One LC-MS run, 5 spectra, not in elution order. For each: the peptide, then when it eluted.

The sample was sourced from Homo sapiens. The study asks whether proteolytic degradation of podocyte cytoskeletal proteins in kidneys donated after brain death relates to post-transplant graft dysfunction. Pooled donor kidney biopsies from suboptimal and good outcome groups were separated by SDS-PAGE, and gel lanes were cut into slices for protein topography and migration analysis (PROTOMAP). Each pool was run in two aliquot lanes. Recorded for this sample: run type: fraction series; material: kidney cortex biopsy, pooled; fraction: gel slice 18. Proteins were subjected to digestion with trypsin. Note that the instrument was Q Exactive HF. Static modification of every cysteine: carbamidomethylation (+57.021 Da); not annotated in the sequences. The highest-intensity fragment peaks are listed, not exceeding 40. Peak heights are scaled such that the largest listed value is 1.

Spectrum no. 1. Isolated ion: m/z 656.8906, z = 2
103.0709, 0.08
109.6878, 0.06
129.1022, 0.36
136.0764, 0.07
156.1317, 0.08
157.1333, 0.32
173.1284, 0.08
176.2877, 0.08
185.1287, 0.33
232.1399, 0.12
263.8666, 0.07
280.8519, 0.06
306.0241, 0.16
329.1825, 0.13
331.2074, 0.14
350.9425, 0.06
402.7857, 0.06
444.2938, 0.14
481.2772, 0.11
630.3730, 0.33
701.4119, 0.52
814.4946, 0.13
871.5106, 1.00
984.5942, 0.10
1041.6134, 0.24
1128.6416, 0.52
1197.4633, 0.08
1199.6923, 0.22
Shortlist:
  IASGLGLAWIVGR: almost certain, 99%
Annotation: 871.5106: y8, 701.4119: y6, 1128.6416: y11, 185.1287: b2, 630.3730: y5, 157.1333: a2, 1041.6134: y10, 1199.6923: y12, 331.2074: y3, 444.2938: y4, 329.1825: b4, 814.4946: y7, 232.1399: y2, 481.2772: b6-H2O, 984.5942: y9
Eluted at 67.6 min

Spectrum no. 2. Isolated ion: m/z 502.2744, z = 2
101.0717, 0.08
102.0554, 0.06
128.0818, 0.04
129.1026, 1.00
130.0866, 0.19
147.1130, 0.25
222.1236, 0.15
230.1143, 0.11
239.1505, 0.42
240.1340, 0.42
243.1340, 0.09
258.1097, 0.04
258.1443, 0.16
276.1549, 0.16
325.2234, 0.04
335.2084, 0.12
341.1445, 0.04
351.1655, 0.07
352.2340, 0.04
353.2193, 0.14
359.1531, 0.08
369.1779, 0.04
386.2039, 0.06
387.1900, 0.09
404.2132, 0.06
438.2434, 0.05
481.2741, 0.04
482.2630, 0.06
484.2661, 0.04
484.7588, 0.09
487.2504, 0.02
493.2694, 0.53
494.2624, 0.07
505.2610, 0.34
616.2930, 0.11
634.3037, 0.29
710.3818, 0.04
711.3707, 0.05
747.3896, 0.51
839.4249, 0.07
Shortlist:
  QKLETQEK: almost certain, 99%
Annotation: 129.1026: y1-H2O, 493.2694: prec-H2O 2+, 747.3896: y6, 239.1505: b2-H2O, 240.1340: b2-NH3, 505.2610: y4, 634.3037: y5, 147.1130: y1, 130.0866: y1-NH3, 258.1443: y2-H2O, 276.1549: y2, 353.2193: b3-NH3, 616.2930: y5-H2O, 230.1143: internal TQ, 243.1340: internal LE, 387.1900: y3-NH3, 101.0717: a1, 359.1531: internal ETQ, 839.4249: b7-H2O, 386.2039: y3-H2O, 404.2132: y3, 482.2630: b4-NH3, 102.0554: imm. E, 711.3707: b6-NH3, 438.2434: y7 2+, 481.2741: b4-H2O, 710.3818: b6-H2O, 258.1097: internal QE, 341.1445: internal ETQ-H2O, 352.2340: b3-H2O, 487.2504: y4-H2O
Eluted at 19.1 min

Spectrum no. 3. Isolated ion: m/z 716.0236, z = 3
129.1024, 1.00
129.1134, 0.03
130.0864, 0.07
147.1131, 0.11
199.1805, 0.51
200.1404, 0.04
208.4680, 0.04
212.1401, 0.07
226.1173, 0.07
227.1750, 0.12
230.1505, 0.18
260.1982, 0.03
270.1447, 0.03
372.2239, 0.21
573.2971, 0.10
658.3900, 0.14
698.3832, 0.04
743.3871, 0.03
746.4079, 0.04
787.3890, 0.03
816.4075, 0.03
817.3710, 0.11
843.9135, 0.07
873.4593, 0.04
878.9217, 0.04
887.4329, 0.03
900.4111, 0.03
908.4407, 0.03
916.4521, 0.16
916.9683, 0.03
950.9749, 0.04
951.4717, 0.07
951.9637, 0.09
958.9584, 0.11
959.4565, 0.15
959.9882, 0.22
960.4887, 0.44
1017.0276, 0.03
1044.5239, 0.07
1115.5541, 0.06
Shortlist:
  TKTENSGEALAKVEDSNPQK: almost certain, 99%
Annotation: 129.1024: y1-H2O, 372.2239: y3, 230.1505: b2, 916.4521: y8, 959.4565: y18 2+ iso1, 147.1131: y1, 958.9584: y18 2+, 817.3710: y7, 573.2971: y5, 130.0864: y1-NH3, 843.9135: y16 2+, 1044.5239: y9, 212.1401: b2-H2O, 1115.5541: y10, 878.9217: b17-H2O 2+, 787.3890: b15 2+, 900.4111: b9-H2O, 908.4407: y17 2+, 743.3871: y14 2+
Eluted at 30.0 min

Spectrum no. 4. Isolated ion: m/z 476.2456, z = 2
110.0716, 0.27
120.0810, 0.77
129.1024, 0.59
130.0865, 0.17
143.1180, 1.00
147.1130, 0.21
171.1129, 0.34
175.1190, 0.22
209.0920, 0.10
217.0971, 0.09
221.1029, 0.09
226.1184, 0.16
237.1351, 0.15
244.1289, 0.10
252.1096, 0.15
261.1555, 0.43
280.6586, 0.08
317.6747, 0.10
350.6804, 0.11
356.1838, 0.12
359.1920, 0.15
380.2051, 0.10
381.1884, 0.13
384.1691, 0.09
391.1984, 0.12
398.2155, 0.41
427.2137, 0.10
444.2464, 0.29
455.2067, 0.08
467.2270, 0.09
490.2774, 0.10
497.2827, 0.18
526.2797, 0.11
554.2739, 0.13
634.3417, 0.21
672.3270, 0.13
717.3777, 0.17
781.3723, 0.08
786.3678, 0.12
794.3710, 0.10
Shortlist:
  GLM(+15.99)HVHNK: almost certain, 99%
Annotation: 143.1180: a2, 129.1024: y1-H2O, 261.1555: y2, 398.2155: y3, 171.1129: b2, 444.2464: prec-CH4SO 2+, 110.0716: imm. H, 147.1130: y1, 634.3417: y5, 497.2827: y4, 717.3777: y6-CH4SO, 130.0865: y1-NH3, 252.1096: internal HN, 237.1351: internal HV, 381.1884: y3-NH3, 554.2739: b5, 526.2797: a5, 380.2051: y3-H2O, 317.6747: y5 2+, 490.2774: b5-CH4SO, 427.2137: a4, 244.1289: y2-NH3, 384.1691: internal M(+15.99)HV, 455.2067: b4, 781.3723: y6
Eluted at 19.0 min

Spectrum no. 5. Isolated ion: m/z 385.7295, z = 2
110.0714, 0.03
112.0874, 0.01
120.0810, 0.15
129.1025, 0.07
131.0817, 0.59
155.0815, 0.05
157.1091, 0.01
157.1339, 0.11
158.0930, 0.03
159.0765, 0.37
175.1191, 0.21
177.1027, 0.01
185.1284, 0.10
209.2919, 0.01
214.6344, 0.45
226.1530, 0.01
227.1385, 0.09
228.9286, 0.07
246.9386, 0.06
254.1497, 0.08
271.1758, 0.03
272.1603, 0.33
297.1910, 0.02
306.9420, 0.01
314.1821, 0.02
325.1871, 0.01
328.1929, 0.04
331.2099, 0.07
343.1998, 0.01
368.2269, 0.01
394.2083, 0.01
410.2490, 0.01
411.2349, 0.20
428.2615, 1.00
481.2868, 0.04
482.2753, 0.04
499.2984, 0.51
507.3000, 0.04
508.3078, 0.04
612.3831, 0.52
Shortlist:
  SALAPGVR: almost certain, 99%
Annotation: 428.2615: y4, 131.0817: a2, 612.3831: y6, 499.2984: y5, 214.6344: y4 2+, 159.0765: b2, 272.1603: b3, 175.1191: y1, 411.2349: y4-NH3, 157.1339: internal AL-CO, 185.1284: internal AL, 254.1497: b3-H2O, 331.2099: y3, 155.0815: internal PG, 482.2753: y5-NH3, 158.0930: y1-NH3, 314.1821: y3-NH3, 410.2490: y4-H2O, 112.0874: imm. R-NH3, 325.1871: b4-H2O, 157.1091: y1-H2O, 343.1998: b4
Eluted at 28.4 min